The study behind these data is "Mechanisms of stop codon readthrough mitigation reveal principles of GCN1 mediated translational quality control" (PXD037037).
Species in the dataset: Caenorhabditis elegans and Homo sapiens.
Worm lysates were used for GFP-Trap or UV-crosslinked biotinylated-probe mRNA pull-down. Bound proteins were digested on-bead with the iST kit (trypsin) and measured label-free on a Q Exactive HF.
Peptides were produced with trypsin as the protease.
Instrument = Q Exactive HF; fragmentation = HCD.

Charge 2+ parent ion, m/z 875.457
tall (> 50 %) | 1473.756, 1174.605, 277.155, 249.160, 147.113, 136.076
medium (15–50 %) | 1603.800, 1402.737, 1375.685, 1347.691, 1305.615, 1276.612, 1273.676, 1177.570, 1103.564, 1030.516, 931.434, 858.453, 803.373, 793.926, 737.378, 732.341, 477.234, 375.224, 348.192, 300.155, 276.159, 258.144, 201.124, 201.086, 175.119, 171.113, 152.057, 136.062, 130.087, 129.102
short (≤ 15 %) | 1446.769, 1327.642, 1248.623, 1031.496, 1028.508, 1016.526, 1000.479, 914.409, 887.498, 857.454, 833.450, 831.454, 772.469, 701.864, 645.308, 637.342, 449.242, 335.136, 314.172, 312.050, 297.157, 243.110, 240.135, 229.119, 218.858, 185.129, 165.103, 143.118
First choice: YLAEVASEDRAAVVEK - 99%
PTMs: none
Calculated mass: 1748.8945 Da
Matched intensity: 71%
Bonds covered: 12 of 15
Protein: 14-3-3-like protein 1 (par-5, P41932)
Position in protein: 130-145
Organism: Caenorhabditis elegans
Precursor neutral mass: 1748.899 Da
Order not shown by the fragments: S7-E8, R10-A12
Assigned peaks: 147.113 is y1; 276.159 is y2; 375.224 is y3; 772.469 is y7; 887.498 is y8; 1103.564 is y10; 1174.605 is y11; 1273.676 is y12; 637.342 is y12++; 701.864 is y13++; 1473.756 is y14; 737.378 is y14++; 793.926 is y15++; 277.155 is b2; 348.192 is b3; 477.234 is b4; 1276.612 is b12; 1375.685 is b13; 1603.800 is b15; 129.102 is y1-H2O; 130.087 is y1-NH3; 258.144 is y2-H2O; 249.160 is a2; 449.242 is a4; 1248.623 is a12; 1347.691 is a13; 143.118 is int(VA-CO); 171.113 is int(VA); 185.129 is int(LA); 201.086 is int(AE); 201.124 is int(EV-CO); 229.119 is int(EV); 300.155 is int(AEV); 314.172 is int(LAE); 136.076 is immonium Y